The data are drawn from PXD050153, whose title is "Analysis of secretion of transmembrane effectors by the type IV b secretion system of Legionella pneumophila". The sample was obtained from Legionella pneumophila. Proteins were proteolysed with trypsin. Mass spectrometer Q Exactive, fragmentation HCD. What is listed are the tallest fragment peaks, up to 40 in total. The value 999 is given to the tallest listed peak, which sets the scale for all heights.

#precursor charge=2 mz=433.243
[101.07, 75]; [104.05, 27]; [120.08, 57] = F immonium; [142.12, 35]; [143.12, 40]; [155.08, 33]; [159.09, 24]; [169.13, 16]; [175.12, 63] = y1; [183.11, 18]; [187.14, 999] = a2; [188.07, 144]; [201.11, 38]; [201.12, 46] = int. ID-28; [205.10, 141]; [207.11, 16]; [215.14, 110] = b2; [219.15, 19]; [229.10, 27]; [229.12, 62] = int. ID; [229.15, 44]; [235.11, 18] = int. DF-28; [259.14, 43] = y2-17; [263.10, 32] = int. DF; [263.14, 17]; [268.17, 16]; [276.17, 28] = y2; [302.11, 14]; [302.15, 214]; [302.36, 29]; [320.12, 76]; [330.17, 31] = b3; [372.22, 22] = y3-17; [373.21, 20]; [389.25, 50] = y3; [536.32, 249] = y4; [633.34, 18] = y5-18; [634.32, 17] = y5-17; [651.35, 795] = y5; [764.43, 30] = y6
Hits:
#1 TIDFLTR (prob. 99%)
Modifications: none
Chemical formula: C39H64N10O12
Monoisotopic mass: 864.4705 Da
Explained intensity: 71%
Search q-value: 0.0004